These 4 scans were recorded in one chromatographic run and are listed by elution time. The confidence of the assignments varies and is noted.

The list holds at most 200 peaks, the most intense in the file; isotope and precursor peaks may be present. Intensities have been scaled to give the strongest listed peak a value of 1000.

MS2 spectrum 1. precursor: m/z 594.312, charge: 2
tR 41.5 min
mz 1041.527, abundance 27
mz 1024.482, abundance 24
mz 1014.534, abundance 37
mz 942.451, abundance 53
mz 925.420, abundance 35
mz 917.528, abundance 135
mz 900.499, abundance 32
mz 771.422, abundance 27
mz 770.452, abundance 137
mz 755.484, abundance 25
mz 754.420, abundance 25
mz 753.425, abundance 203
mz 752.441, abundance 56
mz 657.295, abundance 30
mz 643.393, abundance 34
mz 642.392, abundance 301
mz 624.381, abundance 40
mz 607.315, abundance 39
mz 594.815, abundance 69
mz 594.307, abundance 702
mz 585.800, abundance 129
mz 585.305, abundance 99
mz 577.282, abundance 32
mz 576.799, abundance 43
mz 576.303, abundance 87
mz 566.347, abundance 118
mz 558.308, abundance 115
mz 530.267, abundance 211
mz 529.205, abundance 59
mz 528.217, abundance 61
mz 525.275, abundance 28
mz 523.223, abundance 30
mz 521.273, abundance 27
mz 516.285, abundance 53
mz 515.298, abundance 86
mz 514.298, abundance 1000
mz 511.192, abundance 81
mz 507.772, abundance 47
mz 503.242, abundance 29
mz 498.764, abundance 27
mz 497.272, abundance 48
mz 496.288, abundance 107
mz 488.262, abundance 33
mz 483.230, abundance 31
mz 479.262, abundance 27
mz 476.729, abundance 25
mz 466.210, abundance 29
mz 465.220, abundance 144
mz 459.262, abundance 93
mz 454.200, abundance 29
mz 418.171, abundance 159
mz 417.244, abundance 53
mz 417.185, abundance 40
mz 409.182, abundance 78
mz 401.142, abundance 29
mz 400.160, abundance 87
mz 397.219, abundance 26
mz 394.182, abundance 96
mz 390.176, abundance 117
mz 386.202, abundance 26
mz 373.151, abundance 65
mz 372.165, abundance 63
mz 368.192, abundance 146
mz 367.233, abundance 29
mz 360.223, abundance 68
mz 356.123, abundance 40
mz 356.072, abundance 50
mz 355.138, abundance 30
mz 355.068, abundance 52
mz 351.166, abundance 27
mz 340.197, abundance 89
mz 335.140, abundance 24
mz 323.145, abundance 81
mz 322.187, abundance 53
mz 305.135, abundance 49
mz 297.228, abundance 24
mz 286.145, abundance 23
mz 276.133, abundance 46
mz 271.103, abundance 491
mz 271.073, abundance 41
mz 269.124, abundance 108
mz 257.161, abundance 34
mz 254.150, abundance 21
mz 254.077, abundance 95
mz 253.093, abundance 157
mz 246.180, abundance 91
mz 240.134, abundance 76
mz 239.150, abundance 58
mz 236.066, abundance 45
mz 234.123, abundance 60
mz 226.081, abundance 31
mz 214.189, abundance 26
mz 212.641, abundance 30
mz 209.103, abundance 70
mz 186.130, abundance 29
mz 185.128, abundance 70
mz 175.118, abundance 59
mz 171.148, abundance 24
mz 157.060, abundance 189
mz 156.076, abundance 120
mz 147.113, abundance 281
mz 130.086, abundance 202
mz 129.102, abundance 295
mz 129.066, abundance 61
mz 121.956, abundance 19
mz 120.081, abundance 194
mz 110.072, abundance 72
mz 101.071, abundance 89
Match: [Formyl]-QNFQKPGNVK - medium
Peaks accounted for: 101.071 -> imm. Q, 120.081 -> imm. F, 129.066 -> a1, 129.102 -> y1-H2O, 130.086 -> y1-NH3, 147.113 -> y1, 157.060 -> b1, 246.180 -> y2, 253.093 -> b2-H2O, 254.077 -> b2-NH3, 257.161 -> int QK, 269.124 -> int PGN, 271.103 -> b2, 276.133 -> int FQ, 360.223 -> y3, 368.192 -> int PGNV, 390.176 -> a3, 397.219 -> int KPGN, 400.160 -> b3-H2O, 401.142 -> b3-NH3, 417.244 -> y4, 418.171 -> b3, 459.262 -> y8++, 497.272 -> y5-NH3, 507.772 -> y9-NH3++, 514.298 -> y5, 515.298 -> y5 M+1, 516.285 -> y9++, 528.217 -> b4-H2O, 529.205 -> b4-NH3, 585.305 -> precursor-H2O++, 585.800 -> precursor-NH3++, 642.392 -> y6, 643.393 -> y6 M+1, 657.295 -> b5-NH3, 753.425 -> y7-NH3, 770.452 -> y7, 900.499 -> y8-NH3, 917.528 -> y8, 925.420 -> b8-NH3, 942.451 -> b8, 1014.534 -> y9-NH3, 1024.482 -> b9-NH3

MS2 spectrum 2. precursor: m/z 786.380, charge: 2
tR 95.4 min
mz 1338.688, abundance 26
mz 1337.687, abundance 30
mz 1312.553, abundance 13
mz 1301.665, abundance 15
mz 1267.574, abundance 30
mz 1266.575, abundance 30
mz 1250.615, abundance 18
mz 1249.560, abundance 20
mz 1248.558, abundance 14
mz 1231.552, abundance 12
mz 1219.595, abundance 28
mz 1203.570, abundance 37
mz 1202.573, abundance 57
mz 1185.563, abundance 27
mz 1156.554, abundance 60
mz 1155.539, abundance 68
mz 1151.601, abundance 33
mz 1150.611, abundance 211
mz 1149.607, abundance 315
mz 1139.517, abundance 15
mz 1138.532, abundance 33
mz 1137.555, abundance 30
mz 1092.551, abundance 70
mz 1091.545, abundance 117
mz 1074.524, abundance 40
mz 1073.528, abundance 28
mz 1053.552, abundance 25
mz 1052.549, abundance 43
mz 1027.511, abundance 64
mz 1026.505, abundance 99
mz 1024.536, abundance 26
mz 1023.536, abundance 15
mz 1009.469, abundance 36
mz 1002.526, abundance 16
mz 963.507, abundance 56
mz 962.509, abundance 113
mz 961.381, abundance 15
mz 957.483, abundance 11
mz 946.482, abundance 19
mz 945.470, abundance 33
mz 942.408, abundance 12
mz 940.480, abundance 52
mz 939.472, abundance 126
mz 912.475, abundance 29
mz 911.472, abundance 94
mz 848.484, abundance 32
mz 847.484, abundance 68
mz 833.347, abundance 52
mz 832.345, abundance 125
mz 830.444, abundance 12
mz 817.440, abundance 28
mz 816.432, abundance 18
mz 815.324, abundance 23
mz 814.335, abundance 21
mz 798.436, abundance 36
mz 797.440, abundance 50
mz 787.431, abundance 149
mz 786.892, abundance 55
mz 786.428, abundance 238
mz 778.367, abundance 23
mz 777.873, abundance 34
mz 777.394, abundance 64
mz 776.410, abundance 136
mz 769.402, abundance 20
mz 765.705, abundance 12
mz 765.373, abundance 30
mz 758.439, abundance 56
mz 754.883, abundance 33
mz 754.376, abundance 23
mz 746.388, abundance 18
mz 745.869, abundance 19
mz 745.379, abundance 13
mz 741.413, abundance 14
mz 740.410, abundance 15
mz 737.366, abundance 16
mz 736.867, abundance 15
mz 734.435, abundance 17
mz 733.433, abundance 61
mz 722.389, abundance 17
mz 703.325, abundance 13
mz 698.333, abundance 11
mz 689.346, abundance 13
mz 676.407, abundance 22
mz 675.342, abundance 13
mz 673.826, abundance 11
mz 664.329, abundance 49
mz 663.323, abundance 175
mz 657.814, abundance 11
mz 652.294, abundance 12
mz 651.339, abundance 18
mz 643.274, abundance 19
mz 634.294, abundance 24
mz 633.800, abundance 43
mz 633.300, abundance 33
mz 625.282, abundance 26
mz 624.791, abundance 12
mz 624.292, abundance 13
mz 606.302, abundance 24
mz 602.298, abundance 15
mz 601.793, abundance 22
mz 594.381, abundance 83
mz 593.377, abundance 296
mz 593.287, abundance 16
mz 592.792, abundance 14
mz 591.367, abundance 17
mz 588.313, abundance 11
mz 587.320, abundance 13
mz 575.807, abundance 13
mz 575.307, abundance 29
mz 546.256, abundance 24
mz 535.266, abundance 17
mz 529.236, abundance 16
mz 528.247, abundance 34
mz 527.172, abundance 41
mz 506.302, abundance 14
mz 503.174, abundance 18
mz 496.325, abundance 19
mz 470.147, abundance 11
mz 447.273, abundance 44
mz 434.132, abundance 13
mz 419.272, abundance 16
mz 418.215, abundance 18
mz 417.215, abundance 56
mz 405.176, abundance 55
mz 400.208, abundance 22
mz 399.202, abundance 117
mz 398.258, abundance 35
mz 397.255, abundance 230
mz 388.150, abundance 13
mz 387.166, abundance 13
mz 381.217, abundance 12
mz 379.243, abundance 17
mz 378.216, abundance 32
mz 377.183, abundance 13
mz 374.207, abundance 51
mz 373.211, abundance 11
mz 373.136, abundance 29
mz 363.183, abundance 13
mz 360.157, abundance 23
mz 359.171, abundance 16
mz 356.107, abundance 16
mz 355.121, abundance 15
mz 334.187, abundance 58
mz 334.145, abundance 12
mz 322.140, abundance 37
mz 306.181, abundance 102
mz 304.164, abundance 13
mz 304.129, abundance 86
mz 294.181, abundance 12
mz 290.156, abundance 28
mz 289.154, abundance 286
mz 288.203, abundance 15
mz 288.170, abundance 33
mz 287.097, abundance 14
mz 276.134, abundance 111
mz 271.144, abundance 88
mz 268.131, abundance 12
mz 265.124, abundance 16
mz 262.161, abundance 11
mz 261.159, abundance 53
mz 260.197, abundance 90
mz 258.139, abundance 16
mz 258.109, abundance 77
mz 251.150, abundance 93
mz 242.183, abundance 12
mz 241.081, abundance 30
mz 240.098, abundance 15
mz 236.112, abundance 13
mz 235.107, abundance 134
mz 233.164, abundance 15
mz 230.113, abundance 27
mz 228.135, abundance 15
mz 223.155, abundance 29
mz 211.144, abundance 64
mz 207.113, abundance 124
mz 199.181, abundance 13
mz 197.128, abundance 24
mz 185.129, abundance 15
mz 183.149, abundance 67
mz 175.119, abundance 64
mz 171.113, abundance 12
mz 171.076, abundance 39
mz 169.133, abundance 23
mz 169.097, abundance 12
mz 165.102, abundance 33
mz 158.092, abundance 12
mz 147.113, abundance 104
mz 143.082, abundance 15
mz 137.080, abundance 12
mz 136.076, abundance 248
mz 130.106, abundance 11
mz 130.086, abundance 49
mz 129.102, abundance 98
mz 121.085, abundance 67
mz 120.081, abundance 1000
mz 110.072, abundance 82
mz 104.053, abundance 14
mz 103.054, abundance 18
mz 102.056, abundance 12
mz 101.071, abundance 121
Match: [Formyl]-LFQEDNGM[Oxidation]PVHLK - medium
Peaks accounted for: 101.071 -> imm. Q, 102.056 -> imm. E, 104.053 -> imm. M, 110.072 -> imm. H, 120.081 -> imm. F, 121.085 -> imm. F M+1, 129.102 -> y1-H2O, 130.086 -> y1-NH3, 130.106 -> y1-H2O M+1, 147.113 -> y1, 169.133 -> int PV-CO, 197.128 -> int PV, 223.155 -> int HL-CO, 230.113 -> int QE-CO, 240.098 -> int QE-H2O, 251.150 -> int HL, 258.109 -> int QE, 260.197 -> y2, 261.159 -> a2, 262.161 -> a2 M+1, 271.144 -> b2-H2O, 276.134 -> int FQ, 287.097 -> int DNG, 289.154 -> b2, 290.156 -> b2 M+1, 334.187 -> int PVH, 373.136 -> int QED, 379.243 -> y3-H2O, 387.166 -> int FQE-H2O, 397.255 -> y3, 398.258 -> y3 M+1, 399.202 -> b3-H2O, 400.208 -> b3-H2O M+1, 405.176 -> int FQE, 417.215 -> b3, 418.215 -> b3 M+1, 434.132 -> int DNGM[Oxidation], 447.273 -> int PVHL, 496.325 -> y4, 528.247 -> b4-H2O, 529.236 -> b4-NH3, 546.256 -> b4, 593.377 -> y5, 594.381 -> y5 M+1, 633.300 -> y11-H2O++, 633.800 -> y11-NH3++, 643.274 -> b5-H2O, 733.433 -> y7-CH4SO, 734.435 -> y7-CH4SO M+1, 740.410 -> y6, 741.413 -> y6 M+1, 754.376 -> precursor-CH4SO++, 754.883 -> precursor-CH4SO++ M+1, 777.873 -> precursor-NH3++, 797.440 -> y7, 814.335 -> b7-H2O, 815.324 -> b7-NH3, 832.345 -> b7, 833.347 -> b7 M+1, 847.484 -> y8-CH4SO, 848.484 -> y8-CH4SO M+1, 911.472 -> y8, 912.475 -> y8 M+1, 961.381 -> b8-H2O, 962.509 -> y9-CH4SO, 963.507 -> y9-CH4SO M+1, 1009.469 -> y9-NH3, 1026.505 -> y9, 1027.511 -> y9 M+1, 1091.545 -> y10-CH4SO, 1092.551 -> y10-CH4SO M+1, 1155.539 -> y10, 1248.558 -> b11-CH4SO, 1249.560 -> b11-CH4SO M+1, 1266.575 -> y11-NH3, 1267.574 -> y11-NH3 M+1, 1312.553 -> b11

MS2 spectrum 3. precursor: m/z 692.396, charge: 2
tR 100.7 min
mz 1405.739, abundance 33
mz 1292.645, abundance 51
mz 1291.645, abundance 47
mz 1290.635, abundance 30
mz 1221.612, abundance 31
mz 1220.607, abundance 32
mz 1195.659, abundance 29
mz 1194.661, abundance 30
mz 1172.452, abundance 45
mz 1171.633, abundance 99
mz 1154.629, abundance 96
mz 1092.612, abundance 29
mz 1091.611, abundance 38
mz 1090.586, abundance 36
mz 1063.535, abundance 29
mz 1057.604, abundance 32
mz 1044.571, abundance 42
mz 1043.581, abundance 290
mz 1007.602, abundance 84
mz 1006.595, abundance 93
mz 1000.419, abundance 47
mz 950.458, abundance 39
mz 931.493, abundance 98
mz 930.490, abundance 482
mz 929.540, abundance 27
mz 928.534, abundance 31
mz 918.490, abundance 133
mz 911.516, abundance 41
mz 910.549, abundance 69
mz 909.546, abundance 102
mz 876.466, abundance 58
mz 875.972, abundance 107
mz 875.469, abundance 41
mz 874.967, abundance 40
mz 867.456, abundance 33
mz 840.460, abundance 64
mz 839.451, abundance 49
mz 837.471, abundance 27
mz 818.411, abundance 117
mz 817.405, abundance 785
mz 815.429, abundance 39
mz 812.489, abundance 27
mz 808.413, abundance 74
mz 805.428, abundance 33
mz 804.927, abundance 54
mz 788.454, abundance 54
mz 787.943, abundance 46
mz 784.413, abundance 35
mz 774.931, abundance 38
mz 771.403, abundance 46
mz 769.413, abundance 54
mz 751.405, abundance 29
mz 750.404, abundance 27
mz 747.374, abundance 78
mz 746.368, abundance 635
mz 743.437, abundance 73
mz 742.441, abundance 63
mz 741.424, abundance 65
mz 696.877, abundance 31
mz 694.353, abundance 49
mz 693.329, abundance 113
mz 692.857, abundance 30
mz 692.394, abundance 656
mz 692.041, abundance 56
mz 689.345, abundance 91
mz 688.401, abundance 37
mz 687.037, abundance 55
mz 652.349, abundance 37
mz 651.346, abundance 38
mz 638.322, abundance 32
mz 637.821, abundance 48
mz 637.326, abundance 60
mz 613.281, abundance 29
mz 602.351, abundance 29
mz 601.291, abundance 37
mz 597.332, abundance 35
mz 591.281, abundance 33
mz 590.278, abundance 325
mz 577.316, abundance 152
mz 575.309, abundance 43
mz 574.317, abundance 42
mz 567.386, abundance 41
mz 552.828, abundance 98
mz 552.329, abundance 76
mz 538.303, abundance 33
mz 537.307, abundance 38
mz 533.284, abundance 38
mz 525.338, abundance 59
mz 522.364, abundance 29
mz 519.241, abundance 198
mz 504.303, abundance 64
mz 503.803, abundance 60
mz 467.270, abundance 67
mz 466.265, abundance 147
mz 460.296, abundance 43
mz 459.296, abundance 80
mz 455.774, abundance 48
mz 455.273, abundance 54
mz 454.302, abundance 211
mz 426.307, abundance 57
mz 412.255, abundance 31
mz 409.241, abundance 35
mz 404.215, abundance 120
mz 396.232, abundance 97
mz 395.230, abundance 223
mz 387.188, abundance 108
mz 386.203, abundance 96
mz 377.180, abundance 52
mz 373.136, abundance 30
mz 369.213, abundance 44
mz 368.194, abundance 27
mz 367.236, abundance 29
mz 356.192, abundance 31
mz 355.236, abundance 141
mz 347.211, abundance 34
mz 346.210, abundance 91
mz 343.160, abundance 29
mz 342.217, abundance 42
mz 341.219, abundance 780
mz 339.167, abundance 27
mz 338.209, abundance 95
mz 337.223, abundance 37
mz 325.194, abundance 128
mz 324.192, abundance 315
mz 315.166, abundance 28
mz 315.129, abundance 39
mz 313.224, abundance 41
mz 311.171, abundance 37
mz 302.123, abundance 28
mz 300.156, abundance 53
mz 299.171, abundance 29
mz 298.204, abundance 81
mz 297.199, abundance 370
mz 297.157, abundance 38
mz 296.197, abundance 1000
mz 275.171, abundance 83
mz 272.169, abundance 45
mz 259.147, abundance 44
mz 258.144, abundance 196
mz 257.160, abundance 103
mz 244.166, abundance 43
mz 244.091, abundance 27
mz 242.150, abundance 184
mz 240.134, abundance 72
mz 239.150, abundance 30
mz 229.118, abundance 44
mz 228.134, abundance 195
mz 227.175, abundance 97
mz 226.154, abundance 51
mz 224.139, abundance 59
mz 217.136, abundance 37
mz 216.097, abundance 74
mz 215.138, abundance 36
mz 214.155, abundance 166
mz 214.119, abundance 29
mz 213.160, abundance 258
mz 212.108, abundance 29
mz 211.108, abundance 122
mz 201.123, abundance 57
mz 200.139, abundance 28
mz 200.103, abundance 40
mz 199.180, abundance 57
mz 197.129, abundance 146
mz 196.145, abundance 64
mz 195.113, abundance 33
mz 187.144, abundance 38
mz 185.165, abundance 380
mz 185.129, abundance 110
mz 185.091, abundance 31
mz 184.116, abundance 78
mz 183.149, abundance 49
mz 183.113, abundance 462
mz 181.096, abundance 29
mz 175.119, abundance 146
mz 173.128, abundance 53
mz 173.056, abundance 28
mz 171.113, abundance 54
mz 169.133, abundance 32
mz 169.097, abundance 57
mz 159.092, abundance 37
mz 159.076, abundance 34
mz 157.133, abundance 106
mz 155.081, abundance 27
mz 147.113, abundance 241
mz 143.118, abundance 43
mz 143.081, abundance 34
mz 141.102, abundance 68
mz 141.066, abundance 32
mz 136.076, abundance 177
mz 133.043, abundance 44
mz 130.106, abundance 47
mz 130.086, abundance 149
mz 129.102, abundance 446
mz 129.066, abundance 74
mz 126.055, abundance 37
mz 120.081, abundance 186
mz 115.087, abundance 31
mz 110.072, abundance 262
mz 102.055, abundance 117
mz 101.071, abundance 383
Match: IVQLLAGVADQT[Formyl]K - fairly high
Peaks accounted for: 101.071 -> imm. Q, 129.066 -> int AG, 129.102 -> y1-H2O, 130.086 -> y1-NH3, 130.106 -> y1-H2O M+1, 143.118 -> int VA-CO, 147.113 -> y1, 157.133 -> int LA-CO, 171.113 -> int VA, 185.129 -> int LA, 185.165 -> a2, 199.180 -> int LL-CO, 200.139 -> int VQ-CO, 213.160 -> b2, 214.155 -> int QL-CO, 216.097 -> int DQ-CO, 227.175 -> int LL, 228.134 -> int VQ, 242.150 -> int QL, 244.091 -> int DQ, 258.144 -> y2-H2O, 259.147 -> y2-H2O M+1, 299.171 -> int AGVA, 313.224 -> a3, 315.129 -> int ADQ, 324.192 -> b3-NH3, 325.194 -> b3-NH3 M+1, 341.219 -> b3, 343.160 -> int GVAD, 355.236 -> int QLL, 373.136 -> int DQT[Formyl], 386.203 -> y3-H2O, 387.188 -> y3-NH3, 404.215 -> y3, 426.307 -> a4, 454.302 -> b4, 519.241 -> y4, 567.386 -> b5, 577.316 -> y11-H2O++, 590.278 -> y5, 591.281 -> y5 M+1, 689.345 -> y6, 692.394 -> precursor++, 746.368 -> y7, 747.374 -> y7 M+1, 817.405 -> y8, 818.411 -> y8 M+1, 930.490 -> y9, 931.493 -> y9 M+1, 1043.581 -> y10, 1091.611 -> b11-NH3, 1092.612 -> b11-NH3 M+1, 1171.633 -> y11

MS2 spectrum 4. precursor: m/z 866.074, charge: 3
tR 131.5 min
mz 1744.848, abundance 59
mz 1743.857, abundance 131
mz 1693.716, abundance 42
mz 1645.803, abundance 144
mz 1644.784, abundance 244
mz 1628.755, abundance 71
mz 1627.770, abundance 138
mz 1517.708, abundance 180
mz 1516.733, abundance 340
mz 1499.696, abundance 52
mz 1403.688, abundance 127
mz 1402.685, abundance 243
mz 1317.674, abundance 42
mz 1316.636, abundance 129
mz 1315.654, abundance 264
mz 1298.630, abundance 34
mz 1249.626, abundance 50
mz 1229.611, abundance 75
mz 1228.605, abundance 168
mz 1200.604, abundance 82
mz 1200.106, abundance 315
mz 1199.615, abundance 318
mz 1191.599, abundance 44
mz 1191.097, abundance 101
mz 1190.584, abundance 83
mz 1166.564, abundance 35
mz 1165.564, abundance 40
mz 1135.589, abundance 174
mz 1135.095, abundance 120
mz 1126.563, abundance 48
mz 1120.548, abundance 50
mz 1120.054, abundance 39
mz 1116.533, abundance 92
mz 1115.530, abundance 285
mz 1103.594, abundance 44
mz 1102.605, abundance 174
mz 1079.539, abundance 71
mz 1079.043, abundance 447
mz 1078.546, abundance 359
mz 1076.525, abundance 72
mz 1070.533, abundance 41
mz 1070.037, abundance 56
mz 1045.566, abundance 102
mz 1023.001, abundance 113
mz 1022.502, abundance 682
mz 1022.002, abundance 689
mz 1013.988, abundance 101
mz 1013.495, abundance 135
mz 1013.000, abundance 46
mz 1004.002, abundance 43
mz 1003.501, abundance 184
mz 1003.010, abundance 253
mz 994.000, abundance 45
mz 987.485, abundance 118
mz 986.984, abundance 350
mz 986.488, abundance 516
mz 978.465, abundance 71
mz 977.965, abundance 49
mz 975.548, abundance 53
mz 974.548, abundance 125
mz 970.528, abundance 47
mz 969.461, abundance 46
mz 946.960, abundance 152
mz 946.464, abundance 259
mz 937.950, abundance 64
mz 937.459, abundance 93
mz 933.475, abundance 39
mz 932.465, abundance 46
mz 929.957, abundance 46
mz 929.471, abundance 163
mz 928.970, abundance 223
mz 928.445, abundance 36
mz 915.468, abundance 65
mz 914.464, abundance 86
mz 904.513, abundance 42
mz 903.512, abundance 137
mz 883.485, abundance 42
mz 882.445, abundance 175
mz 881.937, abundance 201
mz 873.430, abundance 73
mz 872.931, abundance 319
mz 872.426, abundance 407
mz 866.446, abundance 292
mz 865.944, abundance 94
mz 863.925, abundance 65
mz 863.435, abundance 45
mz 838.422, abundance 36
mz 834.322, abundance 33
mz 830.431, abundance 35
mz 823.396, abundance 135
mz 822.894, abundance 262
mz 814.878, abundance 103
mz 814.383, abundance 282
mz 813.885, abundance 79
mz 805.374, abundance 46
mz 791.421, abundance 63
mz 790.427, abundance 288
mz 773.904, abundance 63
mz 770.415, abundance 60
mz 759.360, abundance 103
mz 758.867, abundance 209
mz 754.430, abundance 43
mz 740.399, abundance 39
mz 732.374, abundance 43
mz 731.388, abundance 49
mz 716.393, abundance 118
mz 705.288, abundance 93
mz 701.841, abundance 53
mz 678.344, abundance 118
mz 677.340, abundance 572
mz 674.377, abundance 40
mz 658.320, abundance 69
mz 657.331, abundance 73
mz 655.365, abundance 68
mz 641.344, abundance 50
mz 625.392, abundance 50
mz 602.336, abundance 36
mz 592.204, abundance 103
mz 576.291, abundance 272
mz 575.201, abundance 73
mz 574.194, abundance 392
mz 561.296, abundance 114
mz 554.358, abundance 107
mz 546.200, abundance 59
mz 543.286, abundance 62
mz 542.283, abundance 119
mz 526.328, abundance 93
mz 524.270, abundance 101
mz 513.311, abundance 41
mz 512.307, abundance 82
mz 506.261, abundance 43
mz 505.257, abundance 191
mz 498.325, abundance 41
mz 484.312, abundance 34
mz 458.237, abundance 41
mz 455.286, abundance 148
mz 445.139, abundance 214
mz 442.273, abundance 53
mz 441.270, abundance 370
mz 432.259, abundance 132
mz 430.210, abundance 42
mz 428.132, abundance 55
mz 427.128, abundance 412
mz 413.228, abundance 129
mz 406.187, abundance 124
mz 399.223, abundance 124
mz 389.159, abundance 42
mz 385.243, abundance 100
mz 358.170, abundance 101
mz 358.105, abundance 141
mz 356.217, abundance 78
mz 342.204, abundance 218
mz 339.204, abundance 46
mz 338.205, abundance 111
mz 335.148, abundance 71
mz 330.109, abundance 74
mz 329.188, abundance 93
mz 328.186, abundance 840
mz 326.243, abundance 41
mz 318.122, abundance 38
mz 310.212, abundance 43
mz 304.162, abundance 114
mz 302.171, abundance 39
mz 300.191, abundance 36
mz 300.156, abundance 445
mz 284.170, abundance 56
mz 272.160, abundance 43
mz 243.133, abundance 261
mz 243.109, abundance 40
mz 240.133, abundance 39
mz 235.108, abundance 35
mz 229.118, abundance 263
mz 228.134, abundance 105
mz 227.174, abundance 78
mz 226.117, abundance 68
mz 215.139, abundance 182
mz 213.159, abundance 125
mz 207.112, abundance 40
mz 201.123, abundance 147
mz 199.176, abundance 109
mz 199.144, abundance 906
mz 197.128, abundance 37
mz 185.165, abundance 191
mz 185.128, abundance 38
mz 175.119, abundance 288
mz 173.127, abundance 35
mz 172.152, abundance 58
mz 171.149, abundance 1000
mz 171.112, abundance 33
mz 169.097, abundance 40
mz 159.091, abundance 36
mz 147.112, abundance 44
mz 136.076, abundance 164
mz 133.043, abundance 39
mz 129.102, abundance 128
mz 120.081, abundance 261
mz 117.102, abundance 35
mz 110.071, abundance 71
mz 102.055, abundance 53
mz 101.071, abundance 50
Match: C[Pyro-carbamidomethyl]DVSFLESEDGSGKGAALITAVAC[Carbamidomethyl]R - medium
Peaks accounted for: 102.055 -> imm. E, 120.081 -> imm. F, 133.043 -> imm. C(cam), 175.119 -> y1, 272.160 -> int TAV, 318.122 -> y2-NH3, 330.109 -> a3, 335.148 -> y2, 358.105 -> b3, 385.243 -> int ITAV, 389.159 -> y3-NH3, 406.187 -> y3, 427.128 -> b4-H2O, 428.132 -> b4-H2O M+1, 445.139 -> b4, 505.257 -> y4, 506.261 -> y4 M+1, 574.194 -> b5-H2O, 575.201 -> b5-H2O M+1, 576.291 -> y5, 592.204 -> b5, 677.340 -> y6, 678.344 -> y6 M+1, 705.288 -> b6, 716.393 -> y15++, 773.904 -> y16++, 790.427 -> y7, 834.322 -> b7, 838.422 -> y17++, 881.937 -> y18++, 882.445 -> y18++ M+1, 903.512 -> y8, 904.513 -> y8 M+1, 937.459 -> y19-H2O++, 946.464 -> y19++, 946.960 -> y19++ M+1, 974.548 -> y9, 975.548 -> y9 M+1, 994.000 -> y20-H2O++, 1003.010 -> y20++, 1045.566 -> y10, 1076.525 -> y21++, 1102.605 -> y11, 1120.054 -> y22++, 1120.548 -> y22++ M+1, 1693.716 -> b17

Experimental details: Biological source: Mus musculus. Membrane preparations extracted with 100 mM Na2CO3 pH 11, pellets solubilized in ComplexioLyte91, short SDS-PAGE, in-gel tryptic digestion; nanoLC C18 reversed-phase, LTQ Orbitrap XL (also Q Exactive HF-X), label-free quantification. Sample conditions: genotype: wild type; material: heart; extract: integral membrane fraction (carbonate-extracted); time: adult. Proteins were subjected to digestion with trypsin.